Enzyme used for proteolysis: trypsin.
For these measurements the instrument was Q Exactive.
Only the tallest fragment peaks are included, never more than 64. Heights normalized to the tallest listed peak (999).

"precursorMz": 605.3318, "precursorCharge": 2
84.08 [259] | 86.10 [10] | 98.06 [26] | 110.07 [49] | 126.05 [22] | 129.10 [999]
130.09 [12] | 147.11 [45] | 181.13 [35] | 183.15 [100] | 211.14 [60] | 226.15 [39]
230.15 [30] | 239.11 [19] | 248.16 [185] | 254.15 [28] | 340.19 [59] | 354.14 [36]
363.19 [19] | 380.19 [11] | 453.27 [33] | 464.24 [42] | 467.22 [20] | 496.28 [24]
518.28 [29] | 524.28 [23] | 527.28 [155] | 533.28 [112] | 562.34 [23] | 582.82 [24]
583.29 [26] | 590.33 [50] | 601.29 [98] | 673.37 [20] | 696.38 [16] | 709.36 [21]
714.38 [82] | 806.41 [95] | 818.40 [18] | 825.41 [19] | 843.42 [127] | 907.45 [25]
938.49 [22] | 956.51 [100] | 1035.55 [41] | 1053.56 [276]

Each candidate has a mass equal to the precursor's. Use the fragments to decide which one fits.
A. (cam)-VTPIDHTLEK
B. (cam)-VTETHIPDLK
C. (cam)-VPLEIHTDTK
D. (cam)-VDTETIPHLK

(C)

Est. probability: 0.90
Annotation: 129.10 = a1, 1053.56 = y9, 84.08 = K-NH3 immonium, 248.16 = y2, 527.28 = y9++, 843.42 = y7, 956.51 = y8, 183.15 = int PL-CO, 601.29 = y5, 714.38 = y6, 211.14 = int PL, 340.19 = int PLE, 590.33 = int PLEIH, 110.07 = H immonium, 147.11 = y1, 464.24 = y4, 1035.55 = y9-H2O, 226.15 = a2, 354.14 = int HTD, 453.27 = int PLEI, 230.15 = y2-H2O, 518.28 = y9-H2O++, 254.15 = b2, 496.28 = b4, 938.49 = y8-H2O, 467.22 = int IHTD, 239.11 = int HT, 825.41 = y7-H2O, 363.19 = y3, 130.09 = y1-NH3, 380.19 = int EIH, 86.10 = L/I immonium